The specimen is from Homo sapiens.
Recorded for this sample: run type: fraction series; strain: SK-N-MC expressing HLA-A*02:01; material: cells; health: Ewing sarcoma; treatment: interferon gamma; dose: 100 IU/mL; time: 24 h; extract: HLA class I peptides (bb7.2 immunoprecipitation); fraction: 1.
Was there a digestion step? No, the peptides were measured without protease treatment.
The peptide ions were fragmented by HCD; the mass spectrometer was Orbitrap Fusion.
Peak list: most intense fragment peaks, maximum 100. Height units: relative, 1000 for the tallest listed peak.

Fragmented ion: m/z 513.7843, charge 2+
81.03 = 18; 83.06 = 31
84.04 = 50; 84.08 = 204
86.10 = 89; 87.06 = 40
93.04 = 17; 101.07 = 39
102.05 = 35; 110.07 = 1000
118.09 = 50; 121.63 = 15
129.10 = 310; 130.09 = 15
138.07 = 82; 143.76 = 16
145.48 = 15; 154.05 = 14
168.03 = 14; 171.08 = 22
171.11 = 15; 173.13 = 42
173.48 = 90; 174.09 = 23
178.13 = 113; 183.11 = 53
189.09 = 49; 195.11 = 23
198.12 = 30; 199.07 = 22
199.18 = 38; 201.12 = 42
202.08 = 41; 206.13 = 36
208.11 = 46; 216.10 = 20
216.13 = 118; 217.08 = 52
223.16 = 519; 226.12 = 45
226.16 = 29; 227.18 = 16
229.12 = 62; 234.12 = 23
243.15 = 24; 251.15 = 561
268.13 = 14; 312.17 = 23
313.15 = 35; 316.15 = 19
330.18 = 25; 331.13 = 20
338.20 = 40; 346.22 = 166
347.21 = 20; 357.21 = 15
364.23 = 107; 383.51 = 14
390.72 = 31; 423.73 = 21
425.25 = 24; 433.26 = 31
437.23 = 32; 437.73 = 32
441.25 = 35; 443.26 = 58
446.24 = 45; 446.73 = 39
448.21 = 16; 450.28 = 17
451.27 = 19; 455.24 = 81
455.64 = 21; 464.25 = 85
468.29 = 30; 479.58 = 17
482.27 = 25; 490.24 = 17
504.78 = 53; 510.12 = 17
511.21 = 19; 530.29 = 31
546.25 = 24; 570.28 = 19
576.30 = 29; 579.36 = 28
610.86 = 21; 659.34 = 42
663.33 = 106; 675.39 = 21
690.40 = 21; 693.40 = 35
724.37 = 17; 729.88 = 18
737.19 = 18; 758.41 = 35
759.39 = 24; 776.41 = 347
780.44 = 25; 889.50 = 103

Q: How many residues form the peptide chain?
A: It has 9 residues.

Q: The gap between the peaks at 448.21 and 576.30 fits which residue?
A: The interval measures 128.09 and matches lysine (K), residue mass 128.09.

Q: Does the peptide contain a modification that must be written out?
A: No modifications to list.

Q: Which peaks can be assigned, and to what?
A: 118.09: y1 | 448.21: y4 | 576.30: y5 | 663.33: y6 | 776.41: y7 | 889.50: y8 | 251.15: b2 | 364.23: b3 | 451.27: b4 | 579.36: b5 | 693.40: b6 | 347.21: b6^2+ | 780.44: b7 | 390.72: b7^2+ | 455.24: b8^2+ | 229.12: y2-H2O | 316.15: y3-H2O | 758.41: y7-H2O | 759.39: y7-NH3 | 346.22: b3-H2O | 433.26: b4-H2O | 675.39: b6-H2O | 338.20: b6-H2O^2+ | 446.24: b8-H2O^2+ | 223.16: a2 | 504.78: precursor-H2O^2+ | 173.13: int. IS-CO | 174.09: int. NS-CO | 183.11: int. IS-H2O | 189.09: int. SE-CO | 198.12: int. SK-H2O | 199.07: int. SE-H2O | 199.18: int. LI-CO | 201.12: int. IS | 202.08: int. NS | 216.13: int. SK | 217.08: int. SE | 227.18: int. LI | 243.15: int. KN | 312.17: int. SKN-H2O | 330.18: int. SKN | 331.13: int. NSE | 443.26: int. ISKN | 84.04: imm E-H2O | 84.08: imm K-NH3 | 86.10: imm L/I | 87.06: imm N | 102.05: imm E | 110.07: imm H

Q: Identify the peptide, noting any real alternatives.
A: HLISKNSEV, confident